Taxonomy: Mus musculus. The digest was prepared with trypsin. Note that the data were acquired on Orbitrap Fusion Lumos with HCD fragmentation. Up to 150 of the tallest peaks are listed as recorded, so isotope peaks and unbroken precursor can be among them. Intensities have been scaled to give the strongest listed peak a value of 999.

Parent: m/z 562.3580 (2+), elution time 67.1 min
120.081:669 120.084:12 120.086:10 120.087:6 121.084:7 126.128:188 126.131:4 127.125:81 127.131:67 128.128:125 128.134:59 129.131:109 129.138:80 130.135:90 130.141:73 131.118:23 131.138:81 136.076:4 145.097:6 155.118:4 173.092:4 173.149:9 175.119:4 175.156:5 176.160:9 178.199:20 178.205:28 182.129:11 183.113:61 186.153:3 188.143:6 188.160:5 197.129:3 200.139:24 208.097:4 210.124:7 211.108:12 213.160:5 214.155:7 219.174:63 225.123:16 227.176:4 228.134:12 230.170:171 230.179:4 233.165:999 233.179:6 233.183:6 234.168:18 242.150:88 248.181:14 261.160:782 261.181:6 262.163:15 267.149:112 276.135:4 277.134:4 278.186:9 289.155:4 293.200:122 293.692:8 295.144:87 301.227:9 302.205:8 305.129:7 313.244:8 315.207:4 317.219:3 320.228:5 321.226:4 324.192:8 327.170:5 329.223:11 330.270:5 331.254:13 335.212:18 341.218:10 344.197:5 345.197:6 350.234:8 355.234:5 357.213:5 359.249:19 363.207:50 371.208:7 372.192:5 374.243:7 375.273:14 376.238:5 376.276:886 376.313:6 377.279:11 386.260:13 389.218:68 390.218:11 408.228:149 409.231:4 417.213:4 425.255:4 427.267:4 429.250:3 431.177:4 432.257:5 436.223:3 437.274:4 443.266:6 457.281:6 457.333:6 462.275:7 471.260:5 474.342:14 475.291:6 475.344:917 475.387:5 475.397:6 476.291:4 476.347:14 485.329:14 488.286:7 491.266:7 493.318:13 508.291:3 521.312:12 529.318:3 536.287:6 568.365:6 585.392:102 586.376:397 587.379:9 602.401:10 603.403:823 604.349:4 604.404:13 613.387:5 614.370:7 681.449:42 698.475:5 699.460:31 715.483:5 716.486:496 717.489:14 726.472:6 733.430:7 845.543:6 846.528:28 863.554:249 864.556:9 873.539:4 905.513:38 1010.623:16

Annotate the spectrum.
233.165 a2, 475.344 y2, 376.276 y1, 603.403 y3, 261.160 b2, 120.081 F immonium, 716.486 y4, 586.376 y3-NH3, 863.554 y5, 126.128 reporter, 230.170 intact tag, 408.228 b3, 128.128 reporter, 267.149 int FF-CO, 129.131 reporter, 585.392 y3-H2O, 130.135 reporter, 242.150 int LQ, 295.144 int FF, 131.138 reporter, 127.125 reporter, 129.138 reporter, 130.141 reporter, 389.218 int FLQ, 127.131 reporter, 128.134 reporter, 699.460 y4-NH3, 846.528 y5-NH3, 200.139 int QV-CO, 359.249 y1-NH3, 234.168 a2 iso1, 1010.623 y6, 262.163 b2 iso1, 717.489 y4 iso1, 604.404 y3 iso1, 493.318 a4, 228.134 int QV, 521.312 b4, 390.218 int FLQ iso1, 377.279 y1 iso1, 341.218 int LQV, 587.379 y3-NH3 iso1, 864.556 y5 iso1, 350.234 y4-NH3++, 214.155 int LQ-CO, 488.286 int FLQV, 457.333 y2-H2O, 536.287 int FFLQ, 698.475 y4-H2O, 409.231 b3 iso1, 126.131 reporter

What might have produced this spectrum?
LFFLQVK(tmt) (0.99)